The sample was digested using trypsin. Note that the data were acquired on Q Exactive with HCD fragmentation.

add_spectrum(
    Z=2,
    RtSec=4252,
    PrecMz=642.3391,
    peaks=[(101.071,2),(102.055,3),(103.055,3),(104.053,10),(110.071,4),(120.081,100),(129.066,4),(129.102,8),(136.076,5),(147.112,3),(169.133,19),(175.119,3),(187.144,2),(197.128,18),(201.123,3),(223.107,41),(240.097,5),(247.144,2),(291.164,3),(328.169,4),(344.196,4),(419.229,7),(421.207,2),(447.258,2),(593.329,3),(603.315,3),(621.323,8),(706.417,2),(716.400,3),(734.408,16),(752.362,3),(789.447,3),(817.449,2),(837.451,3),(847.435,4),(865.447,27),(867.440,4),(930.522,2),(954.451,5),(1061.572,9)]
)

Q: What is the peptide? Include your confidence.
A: {"KYETVIMPVFG": "high"}

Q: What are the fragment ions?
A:
* 223.11 = y2
* 419.23 = y4
* 421.21 = b3
* 621.32 = b5
* 734.41 = b6
* 865.45 = b7
* 1061.57 = b9
* 603.32 = b5-18
* 716.40 = b6-18
* 847.44 = b7-18
* 593.33 = a5
* 706.42 = a6
* 837.45 = a7
* 169.13 = int. PV-28
* 197.13 = int. PV
* 201.12 = int. TV
* 247.14 = int. VF
* 328.17 = int. MPV
* 344.20 = int. PVF
* 102.06 = imm E
* 104.05 = imm M
* 120.08 = imm F
* 136.08 = imm Y